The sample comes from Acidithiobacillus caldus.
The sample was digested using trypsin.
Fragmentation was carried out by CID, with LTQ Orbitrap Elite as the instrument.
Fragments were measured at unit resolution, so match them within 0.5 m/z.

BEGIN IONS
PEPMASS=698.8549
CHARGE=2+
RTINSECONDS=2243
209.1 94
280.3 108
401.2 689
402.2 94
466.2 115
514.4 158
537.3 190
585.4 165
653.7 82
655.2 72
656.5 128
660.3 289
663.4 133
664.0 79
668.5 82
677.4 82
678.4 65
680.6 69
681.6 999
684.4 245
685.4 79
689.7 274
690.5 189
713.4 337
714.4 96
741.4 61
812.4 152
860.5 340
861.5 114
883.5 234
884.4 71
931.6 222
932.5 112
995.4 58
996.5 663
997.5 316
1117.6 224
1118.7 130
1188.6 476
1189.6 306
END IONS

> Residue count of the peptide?
14 residues in total.

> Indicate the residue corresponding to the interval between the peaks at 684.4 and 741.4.
The spacing comes out at 57.0. That corresponds to glycine (G), residue mass 57.0.

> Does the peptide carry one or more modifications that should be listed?
No modification to report.

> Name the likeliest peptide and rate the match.
AHAGEAFGAAIPER (0.99)

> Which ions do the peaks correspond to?
b2 (209.1), b3 (280.3), y3 (401.2), y3 13C (402.2), b5 (466.2), y4 (514.4), b6 (537.3), y5 (585.4), y6 (656.5), y13++ (663.4), b7 (684.4), b7 13C (685.4), precursor-H2O++ (689.7), y7 (713.4), y7 13C (714.4), b8 (741.4), b9 (812.4), y8 (860.5), y8 13C (861.5), b10 (883.5), b10 13C (884.4), y9 (931.6), y9 13C (932.5), b11 (996.5), b11 13C (997.5), y11 (1117.6), y11 13C (1118.7), y12 (1188.6), y12 13C (1189.6)

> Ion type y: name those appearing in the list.
y3, y4, y5, y6, y7, y8, y9, y11, y12 and y13.

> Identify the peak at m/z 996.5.
m/z: 996.5 | Ion: b11 | Description: the first 11 residues (AHAGEAFGAAI), charge 1+